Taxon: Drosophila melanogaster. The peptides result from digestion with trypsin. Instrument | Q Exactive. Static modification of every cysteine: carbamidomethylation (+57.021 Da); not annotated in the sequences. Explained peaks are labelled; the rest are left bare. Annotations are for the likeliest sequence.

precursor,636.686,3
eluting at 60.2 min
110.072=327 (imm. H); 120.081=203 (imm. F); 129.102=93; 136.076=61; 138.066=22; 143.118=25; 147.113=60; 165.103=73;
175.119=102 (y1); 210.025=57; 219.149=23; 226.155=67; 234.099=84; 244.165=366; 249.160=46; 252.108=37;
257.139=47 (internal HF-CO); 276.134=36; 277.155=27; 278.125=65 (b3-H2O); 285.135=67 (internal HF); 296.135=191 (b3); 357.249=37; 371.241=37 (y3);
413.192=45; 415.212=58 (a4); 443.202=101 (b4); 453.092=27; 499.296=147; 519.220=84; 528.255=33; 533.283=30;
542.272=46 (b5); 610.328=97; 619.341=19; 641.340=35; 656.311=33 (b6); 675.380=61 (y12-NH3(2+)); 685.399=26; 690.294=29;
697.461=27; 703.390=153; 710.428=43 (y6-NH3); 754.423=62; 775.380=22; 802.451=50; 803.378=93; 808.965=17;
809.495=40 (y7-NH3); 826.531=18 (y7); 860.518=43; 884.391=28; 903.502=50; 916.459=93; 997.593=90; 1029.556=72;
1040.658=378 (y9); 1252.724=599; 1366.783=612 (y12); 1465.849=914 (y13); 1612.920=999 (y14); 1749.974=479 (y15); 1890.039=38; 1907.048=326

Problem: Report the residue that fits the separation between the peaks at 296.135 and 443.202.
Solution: Taking the difference yields 147.067, in agreement with phenylalanine (F), residue mass 147.068.

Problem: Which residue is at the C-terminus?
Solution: Arginine, i.e. R.

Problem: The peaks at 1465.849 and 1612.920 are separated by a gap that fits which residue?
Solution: They sit 147.071 apart, and that matches phenylalanine (F) (residue mass 147.068).

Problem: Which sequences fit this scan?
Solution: GTHFVNPDTIVTVRPVR
Reliability: 0.99
Also possible: none close
Likely also present: FQHYNIILPK, charge 2, m/z 636.86; its peaks: y1 147.113, y2 244.165, b2 276.134, y3 357.249, b3 413.192, y6 697.461, b6 803.378, b8 1029.556